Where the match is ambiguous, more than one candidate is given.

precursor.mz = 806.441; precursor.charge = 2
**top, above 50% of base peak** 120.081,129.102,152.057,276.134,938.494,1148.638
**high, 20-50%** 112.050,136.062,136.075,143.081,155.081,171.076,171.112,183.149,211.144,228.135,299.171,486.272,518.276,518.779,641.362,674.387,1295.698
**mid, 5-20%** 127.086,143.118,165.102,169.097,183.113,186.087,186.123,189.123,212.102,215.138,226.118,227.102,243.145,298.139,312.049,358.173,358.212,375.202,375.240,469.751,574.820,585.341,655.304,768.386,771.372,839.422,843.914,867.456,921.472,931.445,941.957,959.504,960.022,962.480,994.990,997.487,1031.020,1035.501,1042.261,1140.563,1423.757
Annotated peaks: 120.081: immonium F | 143.118: a2 | 171.112: b2 | 189.123: y2 | 298.139: internal PEA | 299.171: y3-H2O | 358.173: internal NKD | 358.212: internal PIF | 375.202: internal FQV | 469.751: b9 2+ | 486.272: internal PIFQ | 518.276: b10 2+ | 518.779: b10 2+ M+1 | 574.820: b11 2+ | 585.341: internal PIFQV | 641.362: b6 | 674.387: y6 | 867.456: b8 | 921.472: b9-NH3 | 938.494: b9 | 1148.638: b11 | 1295.698: b12 | 1423.757: b13
Likeliest peptide: VAINKDPEAPIFQVA
Confidence in the match: firm, 99%
Next best: n/a
Explained intensity: 43%; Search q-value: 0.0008; Protein's organism: Homo sapiens

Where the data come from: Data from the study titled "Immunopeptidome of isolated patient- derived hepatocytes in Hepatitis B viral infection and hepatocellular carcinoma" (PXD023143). Taxon: Homo sapiens. Sample details: extract: HLA-I bound peptides (immunoprecipitation). No protease was added before measurement. Setup: Orbitrap Fusion Lumos, HCD.